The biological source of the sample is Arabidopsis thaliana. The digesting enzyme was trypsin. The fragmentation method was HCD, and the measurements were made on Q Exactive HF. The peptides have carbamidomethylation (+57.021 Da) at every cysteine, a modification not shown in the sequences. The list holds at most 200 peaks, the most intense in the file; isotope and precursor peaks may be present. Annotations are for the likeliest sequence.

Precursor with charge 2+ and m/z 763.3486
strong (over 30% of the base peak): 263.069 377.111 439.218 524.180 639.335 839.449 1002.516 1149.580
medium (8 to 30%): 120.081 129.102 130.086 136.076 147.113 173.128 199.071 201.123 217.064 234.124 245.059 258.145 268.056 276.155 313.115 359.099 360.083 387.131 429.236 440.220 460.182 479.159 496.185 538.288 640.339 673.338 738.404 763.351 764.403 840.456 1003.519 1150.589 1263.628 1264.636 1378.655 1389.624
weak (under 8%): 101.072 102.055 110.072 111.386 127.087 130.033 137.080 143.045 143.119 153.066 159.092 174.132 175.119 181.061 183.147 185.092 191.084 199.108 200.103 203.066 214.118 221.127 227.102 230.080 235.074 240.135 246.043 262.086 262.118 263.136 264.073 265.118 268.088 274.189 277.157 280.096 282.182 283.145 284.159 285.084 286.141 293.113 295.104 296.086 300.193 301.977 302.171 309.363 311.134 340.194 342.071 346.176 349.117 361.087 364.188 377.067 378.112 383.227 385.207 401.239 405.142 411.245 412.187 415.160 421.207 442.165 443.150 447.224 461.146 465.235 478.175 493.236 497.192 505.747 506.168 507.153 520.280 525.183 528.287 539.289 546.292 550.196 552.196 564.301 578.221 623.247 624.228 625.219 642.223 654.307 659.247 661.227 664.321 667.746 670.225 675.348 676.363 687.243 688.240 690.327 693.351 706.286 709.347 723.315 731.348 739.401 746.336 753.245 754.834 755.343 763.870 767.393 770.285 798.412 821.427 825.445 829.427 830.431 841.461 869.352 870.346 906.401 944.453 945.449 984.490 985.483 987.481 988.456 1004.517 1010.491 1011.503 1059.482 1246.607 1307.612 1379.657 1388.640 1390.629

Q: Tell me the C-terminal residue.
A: Lysine, written K.

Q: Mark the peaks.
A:
ion	m/z
y1+ +K	147.113
y2+ +E	276.155
y3+ +Y	439.218
y4+ +V	538.288
y5+ +T	639.335
y6+ +V	738.404
y7+ +T	839.449
y8+ +Y	1002.516
y9+ +F	1149.580
y10+ +N	1263.628
y11+ +D	1378.655
b2+ +M(+15.99)D	263.069
b3+ +N	377.111
b4+ +F	524.180
b5+ +Y	687.243
y1-H2O+	129.102
y1-NH3+	130.086
y2-H2O+	258.145
y3-H2O+	421.207
y4-H2O+	520.280
y10-NH3+	1246.607
b2-CH4SO+	199.071
b2-H2O+	245.059
b3-CH4SO+	313.115
b3-H2O+	359.099
b3-NH3+	360.083
b4-CH4SO+	460.182
b4-H2O+	506.168
b4-NH3+	507.153
b5-CH4SO+	623.247
b6-H2O+	770.285
b7-H2O+	869.352
a2+	235.074
a3+	349.117
a4+	496.185
a5+	659.247
prec-CH4SO++	731.348
prec-NH3++	754.834
prec++	763.351
internal TV-CO	173.128
internal TV	201.123
internal NF-CO	234.124
internal NF	262.118
internal YT	265.118
internal VTV-H2O	282.182
internal TVT-H2O	284.159
internal YE	293.113
internal VTV	300.193
internal TVT	302.171
internal YTV-H2O	346.176
internal YTV	364.188
internal TVTV	401.239
internal FYT	412.187
internal YTVT	465.235
Imm-E	102.055
Imm-F	120.081
Imm-Y	136.076
Imm-Y M+1	137.080
internal TV-CO M+1	174.132
b2+ M+1	264.073
y2+ M+1	277.157
b3-NH3+ M+1	361.087
b3+ M+1	378.112
y3+ M+1	440.220
a4+ M+1	497.192
b4+ M+1	525.183
y4+ M+1	539.289
y5+ M+1	640.339
b5+ M+1	688.240
y6+ M+1	739.401
y7+ M+1	840.456
y7+ M+2	841.461
y8+ M+1	1003.519
y8+ M+2	1004.517
y9+ M+1	1150.589
y10+ M+1	1264.636
y11+ M+1	1379.657

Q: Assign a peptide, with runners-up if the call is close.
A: M(+15.99)DNFYTVTVYEK - 0.99

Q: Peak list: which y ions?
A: y1, y2, y3, y4, y5, y6, y7, y8, y9, y10 and y11.

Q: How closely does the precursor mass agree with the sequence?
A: theoretical_mz=763.3476; error=+1.3 ppm.